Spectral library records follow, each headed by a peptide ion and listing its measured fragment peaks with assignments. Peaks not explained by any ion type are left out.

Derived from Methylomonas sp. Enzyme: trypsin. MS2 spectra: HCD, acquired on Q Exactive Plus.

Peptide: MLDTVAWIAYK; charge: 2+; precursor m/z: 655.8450
{104.053, 35.6%} "immonium M"
{129.102, 14.8%} "y1-H2O"
{130.087, 9.6%} "y1-NH3"
{136.076, 12.4%} "immonium Y"
{147.113, 14.7%} "y1"
{159.092, 24.0%} "immonium W"
{201.123, 6.8%} "int TV"
{217.082, 8.2%} "int DT"
{217.137, 100.0%} "a2"
{229.118, 5.2%} "int LD"
{245.132, 15.4%} "b2"
{258.124, 12.4%} "int AW"
{298.140, 8.8%} "int DTV-H2O"
{310.178, 14.0%} "y2"
{316.150, 8.2%} "int DTV"
{360.158, 8.2%} "b3"
{371.209, 11.0%} "int AWI"
{381.213, 20.6%} "y3"
{387.187, 14.9%} "int DTVA"
{442.244, 7.1%} "int AWIA"
{443.193, 5.3%} "b4-H2O"
{494.298, 15.5%} "y4"
{680.377, 9.8%} "y5"
{751.414, 15.9%} "y6"
{850.485, 5.1%} "y7"
{951.542, 5.3%} "y8"
{1066.560, 10.1%} "y9"
Reliability: near certain

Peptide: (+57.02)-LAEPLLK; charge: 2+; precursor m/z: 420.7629
{129.102, 7.0%} "y1-H2O"
{130.087, 4.5%} "y1-NH3"
{143.118, 100.0%} "a1"
{147.113, 7.1%} "y1"
{183.149, 6.3%} "int PL-CO"
{211.144, 12.0%} "int PL"
{214.155, 10.2%} "a2"
{242.150, 4.3%} "b2"
{260.197, 9.6%} "y2"
{298.140, 3.8%} "int AEP"
{324.228, 5.3%} "int PLL"
{373.282, 2.7%} "y3"
{411.223, 2.8%} "int AEPL"
{470.334, 19.6%} "y4"
{581.365, 6.0%} "y5-H2O"
{599.379, 3.8%} "y5"
{670.415, 7.3%} "y6"
Reliability: very likely